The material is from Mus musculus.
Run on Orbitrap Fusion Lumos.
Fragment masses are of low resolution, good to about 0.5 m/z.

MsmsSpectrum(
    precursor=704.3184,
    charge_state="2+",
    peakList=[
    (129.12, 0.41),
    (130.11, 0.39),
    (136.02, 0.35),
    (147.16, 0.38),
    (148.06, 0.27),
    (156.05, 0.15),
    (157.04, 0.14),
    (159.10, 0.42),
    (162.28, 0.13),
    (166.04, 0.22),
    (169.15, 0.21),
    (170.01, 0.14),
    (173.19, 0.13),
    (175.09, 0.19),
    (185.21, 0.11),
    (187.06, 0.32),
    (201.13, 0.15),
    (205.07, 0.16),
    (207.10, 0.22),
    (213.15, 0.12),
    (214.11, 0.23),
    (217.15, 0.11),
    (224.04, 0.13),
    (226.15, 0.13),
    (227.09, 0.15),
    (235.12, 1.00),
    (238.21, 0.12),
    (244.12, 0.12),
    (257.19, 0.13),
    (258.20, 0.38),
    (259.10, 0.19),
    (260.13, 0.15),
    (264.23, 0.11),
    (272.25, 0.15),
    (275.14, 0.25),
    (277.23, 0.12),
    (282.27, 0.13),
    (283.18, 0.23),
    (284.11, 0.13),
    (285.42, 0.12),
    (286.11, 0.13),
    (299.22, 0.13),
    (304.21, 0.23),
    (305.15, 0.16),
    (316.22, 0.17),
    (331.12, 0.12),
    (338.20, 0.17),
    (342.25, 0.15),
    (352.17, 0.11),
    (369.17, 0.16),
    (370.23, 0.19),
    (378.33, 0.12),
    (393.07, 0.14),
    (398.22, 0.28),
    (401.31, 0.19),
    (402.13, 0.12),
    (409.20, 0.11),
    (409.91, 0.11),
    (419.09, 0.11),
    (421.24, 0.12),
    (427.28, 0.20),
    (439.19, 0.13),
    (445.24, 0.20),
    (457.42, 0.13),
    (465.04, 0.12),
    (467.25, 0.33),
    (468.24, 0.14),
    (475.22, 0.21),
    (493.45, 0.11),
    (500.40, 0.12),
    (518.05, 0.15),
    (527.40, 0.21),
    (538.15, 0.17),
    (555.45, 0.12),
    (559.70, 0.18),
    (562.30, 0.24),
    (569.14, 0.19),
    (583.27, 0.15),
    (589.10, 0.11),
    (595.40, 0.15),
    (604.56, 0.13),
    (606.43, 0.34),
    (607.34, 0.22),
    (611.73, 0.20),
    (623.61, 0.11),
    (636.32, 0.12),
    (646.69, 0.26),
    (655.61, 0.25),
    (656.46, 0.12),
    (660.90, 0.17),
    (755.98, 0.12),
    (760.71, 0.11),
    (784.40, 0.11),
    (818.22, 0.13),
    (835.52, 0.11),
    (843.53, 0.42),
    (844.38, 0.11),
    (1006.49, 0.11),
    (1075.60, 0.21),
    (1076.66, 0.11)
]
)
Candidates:
  PHS[Phospho]YPALSAEQK (prob. 99%)
Modifications: phosphorylation on S3; Formula: C59H91N16O22P; Precursor mass error: -0.6 ppm; Explained intensity: 29%; Cleavages seen: 7 of 11; Protein match: Fructose-bisphosphate aldolase C (Aldoc, P05063); Location: 2-13; Organism: Mus musculus; Measured neutral mass: 1406.622 Da; Order taken from the database: P1-H2, P5-L7, A9-E10
Fragment annotation: 129.12 is y_1-H2O, 136.02 is Imm-Y, 147.16 is y_1, 207.10 is a_2, 217.15 is b_2-H2O, 235.12 is b_2, 257.19 is y_2-H2O, 258.20 is y_2-NH3, 275.14 is y_2, 304.21 is b_3-H3PO4, 402.13 is b_3, 467.25 is b_4-H3PO4, 475.22 is y_4, 562.30 is y_5, 835.52 is b_8-H3PO4, 843.53 is y_8, 844.38 is y_8 isotope, 1006.49 is y_9, 1075.60 is y_10-H3PO4, 1076.66 is y_10-H3PO4 isotope